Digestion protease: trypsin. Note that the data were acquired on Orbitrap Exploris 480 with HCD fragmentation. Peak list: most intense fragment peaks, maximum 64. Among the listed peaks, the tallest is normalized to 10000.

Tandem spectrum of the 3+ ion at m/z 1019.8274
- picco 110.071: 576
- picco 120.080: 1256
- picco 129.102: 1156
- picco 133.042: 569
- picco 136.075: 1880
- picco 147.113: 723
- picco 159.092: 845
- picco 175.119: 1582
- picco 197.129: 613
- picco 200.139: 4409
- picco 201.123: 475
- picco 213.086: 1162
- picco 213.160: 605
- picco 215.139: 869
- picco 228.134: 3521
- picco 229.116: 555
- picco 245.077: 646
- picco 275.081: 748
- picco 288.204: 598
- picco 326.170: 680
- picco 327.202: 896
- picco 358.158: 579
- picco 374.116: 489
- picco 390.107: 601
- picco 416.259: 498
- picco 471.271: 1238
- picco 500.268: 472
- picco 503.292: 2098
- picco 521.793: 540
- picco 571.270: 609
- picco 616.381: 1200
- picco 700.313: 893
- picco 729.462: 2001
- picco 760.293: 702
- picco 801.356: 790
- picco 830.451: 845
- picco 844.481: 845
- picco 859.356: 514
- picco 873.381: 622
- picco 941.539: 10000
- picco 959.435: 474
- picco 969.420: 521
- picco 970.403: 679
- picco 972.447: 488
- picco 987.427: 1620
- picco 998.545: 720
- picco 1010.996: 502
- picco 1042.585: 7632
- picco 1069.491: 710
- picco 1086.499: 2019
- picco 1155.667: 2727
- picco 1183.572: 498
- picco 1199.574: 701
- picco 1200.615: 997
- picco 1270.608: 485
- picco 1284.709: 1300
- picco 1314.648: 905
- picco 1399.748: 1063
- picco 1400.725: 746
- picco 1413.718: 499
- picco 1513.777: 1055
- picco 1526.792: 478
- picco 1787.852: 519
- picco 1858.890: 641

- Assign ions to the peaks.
  175.119	y1
288.204	y2
416.259	y3
503.292	y4
616.381	y5
729.462	y6
844.481	y7
941.539	y8
471.271	y8 2+
1042.585	y9
521.793	y9 2+
1155.667	y10
1284.709	y11
1399.748	y12
1513.777	y13
1787.852	y15
1858.890	y16
228.134	b2
327.202	b3
571.270	b5
700.313	b6
801.356	b7
987.427	b9
1086.499	b10
1199.574	b11
1270.608	b12
969.420	b9-H2O
970.403	b9-NH3
200.139	a2
959.435	a9
197.129	internal IT-H2O
201.123	internal LS
213.086	internal PD
213.160	internal IV
215.139	internal IT
229.116	internal EV
245.077	internal DE
275.081	internal NC[Carbamidomethyl]
326.170	internal PDL
358.158	internal DEI
374.116	internal DEE
390.107	internal C[Carbamidomethyl]ND
133.042	C(cam) immonium

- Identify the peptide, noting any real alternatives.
  NIVDEETGEVIANC[Carbamidomethyl]NDEITPDLLSQLR (99%)

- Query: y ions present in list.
  y1, y2, y3, y4, y5, y6, y7, y8, y9, y10, y11, y12, y13, y15 and y16.

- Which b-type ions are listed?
  b2, b3, b5, b6, b7, b9, b10, b11 and b12.